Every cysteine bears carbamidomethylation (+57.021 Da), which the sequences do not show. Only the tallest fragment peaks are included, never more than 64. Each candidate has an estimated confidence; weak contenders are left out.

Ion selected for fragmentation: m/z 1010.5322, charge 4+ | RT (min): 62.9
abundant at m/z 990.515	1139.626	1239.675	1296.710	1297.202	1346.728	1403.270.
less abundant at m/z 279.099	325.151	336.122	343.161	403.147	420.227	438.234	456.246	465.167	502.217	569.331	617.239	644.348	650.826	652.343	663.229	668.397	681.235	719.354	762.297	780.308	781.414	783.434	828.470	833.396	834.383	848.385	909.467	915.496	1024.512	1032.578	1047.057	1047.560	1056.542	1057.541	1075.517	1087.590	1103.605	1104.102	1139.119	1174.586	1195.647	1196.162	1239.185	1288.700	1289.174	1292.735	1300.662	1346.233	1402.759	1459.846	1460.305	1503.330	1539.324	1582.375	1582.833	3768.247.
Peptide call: YDGETDVPSASILVDSIALIPRPESIPFFQGANNLHR
Est. probability: 99%
Mods: none; Elemental formula: C181H280N48O57; Intensity explained: 57%; Backbone bonds with an ion: 18 of 36
Fragment ions: 781.414 = y7 | 909.467 = y8 | 1056.542 = y9 | 1300.662 = y11 | 650.826 = y11^2 | 990.515 = y17^2 | 1047.057 = y18^2 | 1103.605 = y19^2 | 1139.119 = y20^2 | 1195.647 = y21^2 | 1239.185 = y22^2 | 1296.710 = y23^2 | 1346.233 = y24^2 | 1402.759 = y25^2 | 279.099 = b2 | 336.122 = b3 | 465.167 = b4 | 681.235 = b6 | 780.308 = b7 | 663.229 = b6-H2O | 762.297 = b7-H2O | 343.161 = internal PSAS | 403.147 = internal DGET | 456.246 = internal PSASI | 569.331 = internal PSASIL | 1047.560 = y18^2+i | 1104.102 = y19^2+i | 1139.626 = y20^2+i | 1297.202 = y23^2+i | 1346.728 = y24^2+i

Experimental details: Cleavage enzyme: trypsin. Instrument used: Q Exactive HF.